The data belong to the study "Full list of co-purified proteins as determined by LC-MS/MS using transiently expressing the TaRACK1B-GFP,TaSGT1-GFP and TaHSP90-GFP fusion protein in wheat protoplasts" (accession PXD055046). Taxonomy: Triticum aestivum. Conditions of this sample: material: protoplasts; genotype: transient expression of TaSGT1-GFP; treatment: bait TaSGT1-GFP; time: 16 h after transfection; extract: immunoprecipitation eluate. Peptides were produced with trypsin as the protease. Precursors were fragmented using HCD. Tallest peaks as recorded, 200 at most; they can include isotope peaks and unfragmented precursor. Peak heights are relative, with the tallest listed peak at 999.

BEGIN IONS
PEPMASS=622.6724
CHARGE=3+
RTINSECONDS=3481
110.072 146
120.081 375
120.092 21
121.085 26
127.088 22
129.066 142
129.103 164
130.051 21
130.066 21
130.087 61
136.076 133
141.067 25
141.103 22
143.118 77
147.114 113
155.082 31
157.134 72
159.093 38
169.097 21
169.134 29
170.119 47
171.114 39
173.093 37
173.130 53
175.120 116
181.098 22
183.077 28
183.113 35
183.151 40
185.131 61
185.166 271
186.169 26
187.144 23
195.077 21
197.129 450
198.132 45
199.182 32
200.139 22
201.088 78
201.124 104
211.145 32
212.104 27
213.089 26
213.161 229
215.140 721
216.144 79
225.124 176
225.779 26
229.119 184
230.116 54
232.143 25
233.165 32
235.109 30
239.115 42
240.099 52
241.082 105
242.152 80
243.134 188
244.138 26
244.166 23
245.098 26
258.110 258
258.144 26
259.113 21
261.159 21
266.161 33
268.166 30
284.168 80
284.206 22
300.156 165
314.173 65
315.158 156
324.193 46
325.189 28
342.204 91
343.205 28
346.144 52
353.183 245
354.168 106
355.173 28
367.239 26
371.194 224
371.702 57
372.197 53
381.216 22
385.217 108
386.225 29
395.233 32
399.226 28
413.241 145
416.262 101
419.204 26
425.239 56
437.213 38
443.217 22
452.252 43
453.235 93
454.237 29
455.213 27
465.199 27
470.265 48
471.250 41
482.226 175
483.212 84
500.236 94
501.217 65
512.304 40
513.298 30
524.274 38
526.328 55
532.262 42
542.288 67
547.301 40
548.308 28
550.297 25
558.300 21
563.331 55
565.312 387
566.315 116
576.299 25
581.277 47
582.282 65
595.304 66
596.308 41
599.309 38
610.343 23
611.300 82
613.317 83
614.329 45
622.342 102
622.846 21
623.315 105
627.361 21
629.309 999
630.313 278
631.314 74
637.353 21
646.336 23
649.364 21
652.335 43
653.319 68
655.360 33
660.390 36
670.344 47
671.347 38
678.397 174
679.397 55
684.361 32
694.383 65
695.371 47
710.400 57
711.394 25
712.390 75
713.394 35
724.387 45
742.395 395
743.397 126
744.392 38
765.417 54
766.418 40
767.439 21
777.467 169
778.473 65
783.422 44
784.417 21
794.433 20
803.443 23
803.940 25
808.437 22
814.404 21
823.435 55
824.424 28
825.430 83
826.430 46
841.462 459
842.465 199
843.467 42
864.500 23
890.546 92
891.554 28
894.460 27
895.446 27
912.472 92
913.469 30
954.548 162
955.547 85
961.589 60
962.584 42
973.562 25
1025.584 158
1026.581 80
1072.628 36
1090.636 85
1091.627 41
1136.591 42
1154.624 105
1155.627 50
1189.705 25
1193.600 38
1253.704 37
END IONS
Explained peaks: [(147.114, "y_1"), (284.168, "y_2"), (385.217, "y_3"), (532.262, "y_4"), (629.309, "y_5"), (315.158, "y_5^2+"), (742.395, "y_6"), (371.702, "y_6^2+"), (841.462, "y_7"), (954.548, "y_8"), (1025.584, "y_9"), (513.298, "y_9^2+"), (1154.624, "y_10"), (1253.704, "y_11"), (627.361, "y_11^2+"), (243.134, "b_2"), (371.194, "b_3"), (500.236, "b_4"), (613.317, "b_5"), (712.390, "b_6"), (912.472, "b_8"), (129.103, "y_1-18"), (130.087, "y_1-17"), (266.161, "y_2-18"), (565.312, "y_5-64"), (611.300, "y_5-18"), (678.397, "y_6-64"), (724.387, "y_6-18"), (777.467, "y_7-64"), (890.546, "y_8-64"), (961.589, "y_9-64"), (1090.636, "y_10-64"), (1189.705, "y_11-64"), (803.443, "y_14-18^2+"), (225.124, "b_2-18"), (353.183, "b_3-18"), (354.168, "b_3-17"), (482.226, "b_4-18"), (483.212, "b_4-17"), (595.304, "b_5-18"), (694.383, "b_6-18"), (695.371, "b_6-17"), (894.460, "b_8-18"), (895.446, "b_8-17"), (215.140, "a_2"), (173.093, "EA-28 internal"), (183.077, "EA-18 internal"), (183.151, "LP-28 internal"), (185.166, "LV-28 internal"), (201.088, "EA internal"), (201.124, "VE-28 internal"), (211.145, "LP internal"), (213.161, "LV internal"), (229.119, "VE internal"), (230.116, "QE-28 internal"), (239.115, "TH internal"), (240.099, "QE-18 internal"), (242.152, "IQ internal"), (245.098, "PM[Oxidation] internal"), (258.110, "QE internal"), (300.156, "VEA internal"), (314.173, "EAI internal"), (324.193, "ELV-18 internal"), (342.204, "ELV internal"), (346.144, "PM[Oxidation]T internal"), (413.241, "LVEA internal"), (470.265, "QELV internal"), (110.072, "immonium H"), (186.169, "LV-28 internal isotope"), (216.144, "a_2 isotope"), (244.138, "b_2 isotope"), (259.113, "QE internal isotope"), (343.205, "ELV internal isotope"), (355.173, "b_3-17 isotope"), (372.197, "b_3 isotope"), (566.315, "y_5-64 isotope"), (596.308, "b_5-18 isotope"), (630.313, "y_5 isotope"), (631.314, "y_5 2nd isotope"), (679.397, "y_6-64 isotope"), (713.394, "b_6 isotope"), (743.397, "y_6 isotope"), (778.473, "y_7-64 isotope"), (803.940, "y_14-18^2+ isotope"), (842.465, "y_7 isotope"), (843.467, "y_7 2nd isotope"), (891.554, "y_8-64 isotope"), (913.469, "b_8 isotope"), (955.547, "y_8 isotope"), (1026.581, "y_9 isotope"), (1155.627, "y_10 isotope")]
Leading candidate: EIQELVEAIVLPM[Oxidation]THK
Reliability: 0.99
Next best: -
Mods: oxidation on M13
Elemental formula: C83H140N20O26S
Error: -0.8 ppm
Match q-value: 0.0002
Observed mass: 1864.995 Da
Residues the ladder does not order: E1-I2